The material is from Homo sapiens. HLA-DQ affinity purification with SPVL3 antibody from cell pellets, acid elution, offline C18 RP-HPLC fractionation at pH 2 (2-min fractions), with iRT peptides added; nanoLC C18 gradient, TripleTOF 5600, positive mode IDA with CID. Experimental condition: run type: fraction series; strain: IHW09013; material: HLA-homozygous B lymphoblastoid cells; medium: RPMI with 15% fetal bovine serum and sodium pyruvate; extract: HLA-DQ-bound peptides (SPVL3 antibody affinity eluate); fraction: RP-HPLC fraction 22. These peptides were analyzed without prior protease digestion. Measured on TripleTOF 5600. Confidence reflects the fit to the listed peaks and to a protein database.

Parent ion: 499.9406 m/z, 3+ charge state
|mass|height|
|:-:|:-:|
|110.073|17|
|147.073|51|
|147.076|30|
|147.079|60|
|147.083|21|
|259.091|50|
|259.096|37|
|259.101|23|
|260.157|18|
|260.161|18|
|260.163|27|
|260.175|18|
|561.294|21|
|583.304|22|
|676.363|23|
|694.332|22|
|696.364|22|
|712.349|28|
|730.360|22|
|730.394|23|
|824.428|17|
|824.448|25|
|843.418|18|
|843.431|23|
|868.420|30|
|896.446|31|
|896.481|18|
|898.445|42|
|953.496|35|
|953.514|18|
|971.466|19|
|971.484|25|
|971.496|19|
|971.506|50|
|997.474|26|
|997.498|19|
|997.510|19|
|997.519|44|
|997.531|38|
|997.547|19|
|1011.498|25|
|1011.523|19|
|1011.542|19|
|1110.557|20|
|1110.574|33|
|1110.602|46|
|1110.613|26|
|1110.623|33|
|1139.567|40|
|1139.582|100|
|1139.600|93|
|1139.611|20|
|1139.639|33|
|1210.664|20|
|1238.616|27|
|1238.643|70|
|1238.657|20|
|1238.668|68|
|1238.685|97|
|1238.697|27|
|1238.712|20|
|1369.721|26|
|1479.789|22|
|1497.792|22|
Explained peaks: y1 +Q at 147.08, y2 +L at 260.16, y9 at 1011.54, y13 at 1369.72, b9 at 824.43, b10 +F at 971.50, b12 +PA at 1139.58, b13 +V at 1238.66, b14^2 +L at 676.36, b10-H2O at 953.50, b12-H2O^2 at 561.29, a13 at 1210.66, parent at 1497.79, Imm-H at 110.07
Likeliest peptide: GALTSGVHTFPAVLQ (secure)
PTMs: none | Formula: C68H108N18O20 | Calculated mass: 1496.7987 Da | Precursor error: +0.8 ppm | Intensity explained: 19% | Bond coverage: 7 of 14 | Measured neutral mass: 1496.800 Da | Order taken from the database: G1-A2, L3-G6, V7-T9, P11-A12